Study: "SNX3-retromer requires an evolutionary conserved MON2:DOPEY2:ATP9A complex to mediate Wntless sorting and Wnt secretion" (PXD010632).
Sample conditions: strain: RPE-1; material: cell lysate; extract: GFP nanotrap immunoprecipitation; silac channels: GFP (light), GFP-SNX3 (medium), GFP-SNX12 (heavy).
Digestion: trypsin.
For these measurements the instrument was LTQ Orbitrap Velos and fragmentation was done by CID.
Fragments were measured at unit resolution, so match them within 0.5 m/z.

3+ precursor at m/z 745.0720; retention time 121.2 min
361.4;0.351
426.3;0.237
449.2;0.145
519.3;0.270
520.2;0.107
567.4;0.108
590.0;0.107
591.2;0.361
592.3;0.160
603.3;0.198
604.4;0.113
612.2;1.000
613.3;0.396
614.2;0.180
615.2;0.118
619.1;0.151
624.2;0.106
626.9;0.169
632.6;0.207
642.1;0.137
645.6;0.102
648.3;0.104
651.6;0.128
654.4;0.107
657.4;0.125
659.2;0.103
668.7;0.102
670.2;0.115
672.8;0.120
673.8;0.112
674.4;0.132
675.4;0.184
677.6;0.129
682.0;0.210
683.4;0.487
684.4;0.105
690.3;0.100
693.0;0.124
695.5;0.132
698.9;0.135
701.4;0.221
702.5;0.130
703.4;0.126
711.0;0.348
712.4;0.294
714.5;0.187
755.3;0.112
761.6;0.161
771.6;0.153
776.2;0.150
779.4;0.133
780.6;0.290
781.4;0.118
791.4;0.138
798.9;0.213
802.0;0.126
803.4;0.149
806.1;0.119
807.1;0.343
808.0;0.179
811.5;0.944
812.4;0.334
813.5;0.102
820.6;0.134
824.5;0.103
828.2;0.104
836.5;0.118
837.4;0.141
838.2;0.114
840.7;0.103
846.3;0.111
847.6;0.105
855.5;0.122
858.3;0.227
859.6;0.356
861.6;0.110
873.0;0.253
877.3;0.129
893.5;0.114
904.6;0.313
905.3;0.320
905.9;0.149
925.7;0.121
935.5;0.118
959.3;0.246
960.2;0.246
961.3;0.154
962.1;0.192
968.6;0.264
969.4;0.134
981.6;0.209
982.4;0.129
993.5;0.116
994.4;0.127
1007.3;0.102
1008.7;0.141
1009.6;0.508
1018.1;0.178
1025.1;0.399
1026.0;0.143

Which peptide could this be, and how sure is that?
- R[Label:13C(6)15N(4)]VVLLSQEMDAGLQAWQLR[Label:13C(6)15N(4)], probability 0.99

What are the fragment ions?
612.2 = y4, 811.5 = y6 or b15^2, 683.4 = y5, 1025.1 = b18^2, 613.3 = y4 M+1, 591.2 = b10^2 or b5, 904.6 = b16^2, 968.6 = b17^2, 426.3 = y3, 981.6 = y8, 714.5 = y12^2, 626.9 = b11^2, 776.2 = b14^2, 935.5 = b8, 684.4 = y5 M+1

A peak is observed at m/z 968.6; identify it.
m/z 968.6 = b17^2; the first 17 residues (RVVLLSQEMDAGLQAWQ), charge 2+.

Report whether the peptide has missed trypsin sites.
No.